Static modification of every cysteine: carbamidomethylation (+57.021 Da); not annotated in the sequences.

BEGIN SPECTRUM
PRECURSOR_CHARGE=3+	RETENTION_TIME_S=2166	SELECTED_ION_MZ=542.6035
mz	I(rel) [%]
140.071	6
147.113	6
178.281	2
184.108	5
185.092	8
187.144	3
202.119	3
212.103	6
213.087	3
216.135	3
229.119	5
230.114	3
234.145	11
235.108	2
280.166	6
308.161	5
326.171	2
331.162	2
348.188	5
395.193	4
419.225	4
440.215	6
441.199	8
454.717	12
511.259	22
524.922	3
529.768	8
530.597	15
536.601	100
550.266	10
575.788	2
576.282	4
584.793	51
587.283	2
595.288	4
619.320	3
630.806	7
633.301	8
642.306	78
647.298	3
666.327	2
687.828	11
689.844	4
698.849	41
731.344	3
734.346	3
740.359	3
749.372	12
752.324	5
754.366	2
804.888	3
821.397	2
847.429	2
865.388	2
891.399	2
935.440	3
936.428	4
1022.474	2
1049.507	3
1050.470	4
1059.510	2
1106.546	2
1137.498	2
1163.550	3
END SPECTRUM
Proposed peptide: QTLDFLRSDMANSK
Estimated probability: 0.99
Chemical formula: C68H112N20O24S
Calculated mass: 1624.7879 Da
Error: +0.5 ppm
Bonds covered: 12 of 13
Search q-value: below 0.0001
Precursor neutral mass: 1624.789 Da
Residues whose order the peaks leave open: S8-D9
Peak assignments:
536.601,precursor-H2O³⁺
642.306,y11²⁺
584.793,y10²⁺
698.849,y12²⁺
511.259,y9²⁺
454.717,y8²⁺
749.372,y13²⁺
687.828,b12-H2O²⁺
234.145,y2
550.266,y5
441.199,b4-NH3
633.301,y11-H2O²⁺
529.768,b9-H2O²⁺
630.806,b11-H2O²⁺
147.113,y1
440.215,b4-H2O
212.103,b2-H2O
752.324,y7
348.188,y3
229.119,internal-LD
595.288,b10-H2O²⁺
419.225,y4
576.282,y10-NH3²⁺
689.844,y12-H2O²⁺
216.135,y2-H2O
213.087,b2-NH3
731.344,b13-H2O²⁺
230.114,b2
202.119,a2
575.788,y10-H2O²⁺
1059.510,b9-NH3
331.162,y3-NH3
326.171,b3-NH3
891.399,y8-NH3
587.283,b5-H2O

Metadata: The study's record names Homo sapiens and Mus musculus. Sample details: genotype: JMJD5 wild type. The digest was prepared with trypsin. Tandem mass spectra were obtained on Orbitrap Fusion Lumos by means of HCD fragmentation.